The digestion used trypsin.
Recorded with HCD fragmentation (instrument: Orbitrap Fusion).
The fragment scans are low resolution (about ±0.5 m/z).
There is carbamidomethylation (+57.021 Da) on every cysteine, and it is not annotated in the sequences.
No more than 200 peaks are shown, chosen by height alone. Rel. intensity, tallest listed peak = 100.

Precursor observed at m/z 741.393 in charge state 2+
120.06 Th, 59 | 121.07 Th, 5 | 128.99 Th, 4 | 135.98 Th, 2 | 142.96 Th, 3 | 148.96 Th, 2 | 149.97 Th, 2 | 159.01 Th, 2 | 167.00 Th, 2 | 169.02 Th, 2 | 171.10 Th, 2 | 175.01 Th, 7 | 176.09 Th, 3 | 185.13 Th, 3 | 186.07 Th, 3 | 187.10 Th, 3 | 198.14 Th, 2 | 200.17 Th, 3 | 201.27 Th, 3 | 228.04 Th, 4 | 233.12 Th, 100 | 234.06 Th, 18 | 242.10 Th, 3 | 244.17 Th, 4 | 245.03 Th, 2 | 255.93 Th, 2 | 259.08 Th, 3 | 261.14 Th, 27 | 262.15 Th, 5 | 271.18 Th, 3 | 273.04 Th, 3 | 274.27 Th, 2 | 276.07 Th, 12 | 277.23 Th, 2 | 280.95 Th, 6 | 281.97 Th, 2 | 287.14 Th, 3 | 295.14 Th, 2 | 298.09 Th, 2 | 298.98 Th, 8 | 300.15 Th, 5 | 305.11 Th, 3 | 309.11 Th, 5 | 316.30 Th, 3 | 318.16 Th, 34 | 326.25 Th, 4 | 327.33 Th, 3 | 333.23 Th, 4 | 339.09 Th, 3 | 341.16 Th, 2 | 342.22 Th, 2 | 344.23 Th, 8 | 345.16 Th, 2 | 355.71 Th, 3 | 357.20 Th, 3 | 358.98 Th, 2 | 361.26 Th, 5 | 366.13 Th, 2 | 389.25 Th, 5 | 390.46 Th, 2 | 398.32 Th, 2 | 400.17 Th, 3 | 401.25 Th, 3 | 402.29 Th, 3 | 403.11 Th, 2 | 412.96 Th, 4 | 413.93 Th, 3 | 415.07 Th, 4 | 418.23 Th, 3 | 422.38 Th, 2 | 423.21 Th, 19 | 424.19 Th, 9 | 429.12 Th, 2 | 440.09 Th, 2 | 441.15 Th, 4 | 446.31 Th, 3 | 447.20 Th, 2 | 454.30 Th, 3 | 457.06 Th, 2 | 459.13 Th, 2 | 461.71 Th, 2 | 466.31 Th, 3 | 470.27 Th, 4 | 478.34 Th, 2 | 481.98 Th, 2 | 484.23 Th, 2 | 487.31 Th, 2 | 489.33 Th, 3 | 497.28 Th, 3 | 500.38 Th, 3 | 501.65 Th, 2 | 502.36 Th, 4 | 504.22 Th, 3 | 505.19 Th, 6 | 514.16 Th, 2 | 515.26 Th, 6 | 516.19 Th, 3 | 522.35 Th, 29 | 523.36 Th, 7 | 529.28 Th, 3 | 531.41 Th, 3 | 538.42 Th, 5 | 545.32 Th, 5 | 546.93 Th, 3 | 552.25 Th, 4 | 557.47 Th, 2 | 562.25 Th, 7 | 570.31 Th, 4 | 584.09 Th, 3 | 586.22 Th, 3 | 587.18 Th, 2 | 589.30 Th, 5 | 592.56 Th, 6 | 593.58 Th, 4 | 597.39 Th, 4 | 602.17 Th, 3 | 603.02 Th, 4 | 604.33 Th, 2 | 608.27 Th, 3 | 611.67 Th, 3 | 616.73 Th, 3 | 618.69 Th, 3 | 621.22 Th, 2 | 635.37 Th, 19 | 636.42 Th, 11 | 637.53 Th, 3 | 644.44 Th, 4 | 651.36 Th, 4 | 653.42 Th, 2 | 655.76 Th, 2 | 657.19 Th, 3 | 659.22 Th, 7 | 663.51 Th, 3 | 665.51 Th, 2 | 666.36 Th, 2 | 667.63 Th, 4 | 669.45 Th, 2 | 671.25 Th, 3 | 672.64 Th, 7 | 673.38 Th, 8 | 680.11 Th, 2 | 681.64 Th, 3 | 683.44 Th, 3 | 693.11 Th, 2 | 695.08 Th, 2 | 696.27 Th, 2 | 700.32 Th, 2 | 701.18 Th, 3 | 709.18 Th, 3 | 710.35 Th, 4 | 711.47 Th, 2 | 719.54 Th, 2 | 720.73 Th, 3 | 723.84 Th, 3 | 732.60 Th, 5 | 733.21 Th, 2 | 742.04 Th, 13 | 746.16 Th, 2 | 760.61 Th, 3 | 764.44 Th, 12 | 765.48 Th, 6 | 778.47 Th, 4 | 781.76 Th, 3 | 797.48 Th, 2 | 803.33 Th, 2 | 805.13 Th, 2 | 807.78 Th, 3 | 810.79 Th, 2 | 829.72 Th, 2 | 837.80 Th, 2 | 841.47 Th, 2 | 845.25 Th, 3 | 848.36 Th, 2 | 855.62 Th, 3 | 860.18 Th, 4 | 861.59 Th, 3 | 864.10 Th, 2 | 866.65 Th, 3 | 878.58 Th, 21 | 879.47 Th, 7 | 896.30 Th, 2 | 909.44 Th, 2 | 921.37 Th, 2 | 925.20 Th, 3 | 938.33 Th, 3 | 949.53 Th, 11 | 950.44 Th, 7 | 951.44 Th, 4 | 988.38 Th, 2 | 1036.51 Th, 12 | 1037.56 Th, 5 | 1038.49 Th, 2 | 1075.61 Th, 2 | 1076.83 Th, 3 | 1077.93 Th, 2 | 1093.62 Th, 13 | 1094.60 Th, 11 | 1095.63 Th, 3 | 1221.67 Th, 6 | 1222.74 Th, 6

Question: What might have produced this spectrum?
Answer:
1. FIGAGSANEIVFTR: 0.99

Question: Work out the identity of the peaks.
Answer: 175.01 y1, 276.07 y2, 423.21 y3, 522.35 y4, 635.37 y5, 764.44 y6, 878.58 y7, 949.53 y8, 1036.51 y9, 1093.62 y10, 261.14 b2, 318.16 b3, 389.25 b4, 446.31 b5, 604.33 b7, 515.26 b6-H2O, 700.32 b8-H2O, 233.12 a2, 361.26 a4, 418.23 a5, 523.36 y4 13C, 765.48 y6 13C, 879.47 y7 13C, 950.44 y8 13C, 1037.56 y9 13C, 1094.60 y10 13C

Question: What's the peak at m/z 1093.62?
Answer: That peak, m/z 1093.62, is y10: the last 10 residues (GSANEIVFTR), charge 1+.

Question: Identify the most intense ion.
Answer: m/z 233.12 corresponds to a2, i.e. the first 2 residues (FI), charge 1+, minus CO.